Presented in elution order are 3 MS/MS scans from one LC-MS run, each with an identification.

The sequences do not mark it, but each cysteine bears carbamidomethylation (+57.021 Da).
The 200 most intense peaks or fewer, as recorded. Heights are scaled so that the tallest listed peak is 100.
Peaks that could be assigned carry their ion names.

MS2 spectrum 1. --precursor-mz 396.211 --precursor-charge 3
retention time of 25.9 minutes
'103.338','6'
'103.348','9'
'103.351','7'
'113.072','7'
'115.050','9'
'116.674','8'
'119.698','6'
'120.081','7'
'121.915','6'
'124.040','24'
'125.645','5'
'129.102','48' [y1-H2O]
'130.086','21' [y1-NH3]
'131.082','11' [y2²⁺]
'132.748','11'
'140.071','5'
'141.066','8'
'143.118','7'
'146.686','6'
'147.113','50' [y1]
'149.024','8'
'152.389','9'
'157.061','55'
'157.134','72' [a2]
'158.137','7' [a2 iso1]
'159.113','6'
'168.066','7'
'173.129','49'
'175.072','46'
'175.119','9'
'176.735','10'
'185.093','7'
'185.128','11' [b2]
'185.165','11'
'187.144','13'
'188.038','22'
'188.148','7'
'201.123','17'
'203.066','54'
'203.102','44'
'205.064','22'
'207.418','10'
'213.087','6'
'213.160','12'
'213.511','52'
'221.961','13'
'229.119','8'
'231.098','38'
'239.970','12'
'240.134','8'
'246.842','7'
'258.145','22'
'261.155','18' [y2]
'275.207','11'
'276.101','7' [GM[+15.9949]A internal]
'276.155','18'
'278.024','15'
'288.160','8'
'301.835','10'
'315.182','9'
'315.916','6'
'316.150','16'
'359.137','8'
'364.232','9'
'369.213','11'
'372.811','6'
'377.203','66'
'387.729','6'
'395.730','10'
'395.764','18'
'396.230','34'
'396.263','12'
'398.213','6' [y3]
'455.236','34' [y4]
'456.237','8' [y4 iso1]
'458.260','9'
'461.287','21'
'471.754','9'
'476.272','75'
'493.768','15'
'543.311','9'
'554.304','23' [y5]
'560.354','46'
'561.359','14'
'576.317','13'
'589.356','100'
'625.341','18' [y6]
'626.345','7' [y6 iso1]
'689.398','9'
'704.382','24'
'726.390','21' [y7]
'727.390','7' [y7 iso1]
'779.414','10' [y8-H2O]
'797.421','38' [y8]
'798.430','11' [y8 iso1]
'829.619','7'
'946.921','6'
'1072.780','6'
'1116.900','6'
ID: ALGM[+15.9949]ATAVGHNK via the M+1 peak
Probability: 90%
Monoisotopic mass: 1184.5972 Da
Intensity explained: 24%

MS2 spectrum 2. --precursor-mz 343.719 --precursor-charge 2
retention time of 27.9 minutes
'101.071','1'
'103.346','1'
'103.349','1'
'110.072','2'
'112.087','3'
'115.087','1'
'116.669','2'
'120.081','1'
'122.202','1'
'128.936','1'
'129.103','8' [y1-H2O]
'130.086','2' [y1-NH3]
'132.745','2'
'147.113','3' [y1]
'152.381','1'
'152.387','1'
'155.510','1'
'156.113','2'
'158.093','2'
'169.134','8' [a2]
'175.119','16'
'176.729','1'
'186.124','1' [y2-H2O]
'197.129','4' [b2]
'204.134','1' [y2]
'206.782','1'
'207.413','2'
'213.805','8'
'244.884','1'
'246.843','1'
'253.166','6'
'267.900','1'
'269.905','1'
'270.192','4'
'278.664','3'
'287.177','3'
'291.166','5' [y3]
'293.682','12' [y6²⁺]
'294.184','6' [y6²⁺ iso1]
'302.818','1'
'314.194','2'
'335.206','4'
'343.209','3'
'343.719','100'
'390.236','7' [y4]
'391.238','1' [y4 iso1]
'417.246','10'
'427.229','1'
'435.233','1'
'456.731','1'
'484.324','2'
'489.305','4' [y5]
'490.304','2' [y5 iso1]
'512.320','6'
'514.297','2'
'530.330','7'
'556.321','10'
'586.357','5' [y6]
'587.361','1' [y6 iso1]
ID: VPVVSGK via the M+1 peak
Probability: 99%
Monoisotopic mass: 684.4170 Da
Intensity explained: 24%

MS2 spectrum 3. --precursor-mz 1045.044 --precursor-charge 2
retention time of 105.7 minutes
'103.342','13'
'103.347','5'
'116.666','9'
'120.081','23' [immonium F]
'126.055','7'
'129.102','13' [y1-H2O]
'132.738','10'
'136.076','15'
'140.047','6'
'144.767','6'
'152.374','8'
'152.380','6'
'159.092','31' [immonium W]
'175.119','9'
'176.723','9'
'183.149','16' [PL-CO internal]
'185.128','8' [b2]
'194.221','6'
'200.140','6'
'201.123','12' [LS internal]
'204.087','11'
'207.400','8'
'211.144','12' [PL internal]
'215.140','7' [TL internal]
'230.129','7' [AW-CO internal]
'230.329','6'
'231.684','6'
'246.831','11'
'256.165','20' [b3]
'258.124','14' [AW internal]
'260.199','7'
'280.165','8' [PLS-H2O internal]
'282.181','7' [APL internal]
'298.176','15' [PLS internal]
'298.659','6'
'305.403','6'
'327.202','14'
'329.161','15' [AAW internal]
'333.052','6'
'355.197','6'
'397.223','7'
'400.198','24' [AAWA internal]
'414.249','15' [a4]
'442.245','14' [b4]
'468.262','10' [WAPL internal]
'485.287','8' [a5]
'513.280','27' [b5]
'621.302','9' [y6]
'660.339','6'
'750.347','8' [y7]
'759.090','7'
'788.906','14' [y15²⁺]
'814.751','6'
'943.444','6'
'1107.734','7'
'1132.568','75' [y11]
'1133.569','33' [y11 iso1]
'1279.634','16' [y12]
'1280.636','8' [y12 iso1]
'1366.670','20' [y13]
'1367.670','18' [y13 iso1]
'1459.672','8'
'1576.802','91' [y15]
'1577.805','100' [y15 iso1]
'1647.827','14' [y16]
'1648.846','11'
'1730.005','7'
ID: LAAWAPLSFPATLESGACVK
Probability: 90%
Monoisotopic mass: 2088.0714 Da
Intensity explained: 73%

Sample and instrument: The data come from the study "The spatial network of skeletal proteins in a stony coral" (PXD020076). organism=Stylophora pistillata. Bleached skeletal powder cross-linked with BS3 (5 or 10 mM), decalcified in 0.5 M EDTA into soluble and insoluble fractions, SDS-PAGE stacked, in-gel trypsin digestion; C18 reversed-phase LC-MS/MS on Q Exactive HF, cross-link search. Experimental condition: material: skeleton (cleaned skeletal powder); treatment: BS3 cross-linking; extract: EDTA-soluble skeletal organic matrix. The protein sample was treated with trypsin for digestion. Spectrometer: Q Exactive HF.